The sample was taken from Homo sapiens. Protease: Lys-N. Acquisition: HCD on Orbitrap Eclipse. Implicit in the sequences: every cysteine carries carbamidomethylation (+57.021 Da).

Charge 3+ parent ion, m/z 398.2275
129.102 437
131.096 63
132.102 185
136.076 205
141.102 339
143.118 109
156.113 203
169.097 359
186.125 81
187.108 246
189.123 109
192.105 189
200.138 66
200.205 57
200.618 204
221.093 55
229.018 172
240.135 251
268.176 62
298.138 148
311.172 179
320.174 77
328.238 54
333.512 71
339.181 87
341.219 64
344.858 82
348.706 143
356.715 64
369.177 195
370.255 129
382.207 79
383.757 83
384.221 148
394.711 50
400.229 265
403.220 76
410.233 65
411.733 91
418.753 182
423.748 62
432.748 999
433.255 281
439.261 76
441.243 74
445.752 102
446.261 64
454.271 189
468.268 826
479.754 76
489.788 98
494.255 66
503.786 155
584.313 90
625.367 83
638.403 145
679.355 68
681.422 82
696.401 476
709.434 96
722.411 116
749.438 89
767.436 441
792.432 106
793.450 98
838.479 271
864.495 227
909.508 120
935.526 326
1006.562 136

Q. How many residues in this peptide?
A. It has 13 residues.

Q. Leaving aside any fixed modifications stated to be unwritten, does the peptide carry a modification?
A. The answer is no.

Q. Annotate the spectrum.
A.
y2 +AP: 187.108
b2 +KA: 200.138
b3 +K: 328.238
b6 +PAE: 625.367
b7 +A: 696.401
b7++: 348.706
b8 +P: 793.450
b9 +A: 864.495
b9++: 432.748
b10 +A: 935.526
b10++: 468.268
b11 +A: 1006.562
b11++: 503.786
y2-H2O: 169.097
y3-H2O: 240.135
y4-H2O: 311.172
b9-H2O++: 423.748
int PAE: 298.138
int PAEA: 369.177
int PAAAA: 382.207

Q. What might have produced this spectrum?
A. KAKPAEAPAAAAP
Confidence in the match: 99%

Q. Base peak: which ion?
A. What appears at m/z 432.748 is b9++, namely the first 9 residues (KAKPAEAPA), charge 2+.

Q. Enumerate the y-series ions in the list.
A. y2.

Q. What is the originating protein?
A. Dihydrolipoyllysine-residue succinyltransferase component of 2-oxoglutarate dehydrogenase complex, mitochondrial (DLST, P36957), residues 152 to 164.

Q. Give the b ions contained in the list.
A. b2, b3, b6, b7, b8, b9, b10 and b11.